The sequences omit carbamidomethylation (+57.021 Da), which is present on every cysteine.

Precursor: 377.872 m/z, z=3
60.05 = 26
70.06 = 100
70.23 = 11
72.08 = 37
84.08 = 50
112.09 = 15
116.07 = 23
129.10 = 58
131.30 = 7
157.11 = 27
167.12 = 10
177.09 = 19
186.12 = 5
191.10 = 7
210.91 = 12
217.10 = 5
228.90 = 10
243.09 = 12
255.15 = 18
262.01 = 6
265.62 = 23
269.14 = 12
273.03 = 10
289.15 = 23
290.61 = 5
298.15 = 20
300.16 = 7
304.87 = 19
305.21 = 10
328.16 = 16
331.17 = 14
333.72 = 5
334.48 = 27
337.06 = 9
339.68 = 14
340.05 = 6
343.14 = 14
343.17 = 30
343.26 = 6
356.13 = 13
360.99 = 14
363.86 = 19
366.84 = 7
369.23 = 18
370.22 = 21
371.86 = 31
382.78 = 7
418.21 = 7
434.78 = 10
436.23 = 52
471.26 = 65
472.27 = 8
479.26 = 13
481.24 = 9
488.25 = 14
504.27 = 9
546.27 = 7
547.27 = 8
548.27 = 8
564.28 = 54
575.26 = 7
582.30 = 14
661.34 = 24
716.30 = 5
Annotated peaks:
70.06	immonium P
84.08	immonium K-NH3
112.09	immonium R-NH3
157.11	y1-H2O
331.17	y5²⁺
339.68	b6-H2O²⁺
343.17	b3
371.86	parent-H2O³⁺
436.23	y3
471.26	b4
479.26	b8²⁺
488.25	y8²⁺
547.27	y4-NH3
564.28	y4
661.34	y5
Top candidate: REGKPQFNR
Certainty: very high
Molecular formula: C48H78N18O14
Calculated monoisotopic mass: 1130.5945 Da
Share of listed intensity explained: 44%
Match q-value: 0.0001
Source protein: Large ribosomal subunit protein eL32 (rpl32, I3R7P2)
Precursor neutral mass: 1130.594 Da

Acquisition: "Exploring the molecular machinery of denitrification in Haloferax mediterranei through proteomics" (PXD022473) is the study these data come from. Organism: Haloferax mediterranei ATCC 33500. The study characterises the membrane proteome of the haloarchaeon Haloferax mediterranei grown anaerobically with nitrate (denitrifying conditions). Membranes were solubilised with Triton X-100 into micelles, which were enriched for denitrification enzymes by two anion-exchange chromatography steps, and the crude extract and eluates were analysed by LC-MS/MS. Recorded for this sample: strain: R-4 (ATCC 33500); material: membrane fraction (detergent micelles); genotype: wild type; treatment: anaerobic with 50 mM nitrate (denitrifying); time: 6 days anaerobic incubation; medium: 20% salt water with 0.5% yeast extract; extract: Triton X-100 solubilised membrane proteins; method: reversed-phase peptide LC, positive ESI QTOF, Auto MS/MS. Proteins were digested with trypsin. Which fragmentation method? CID.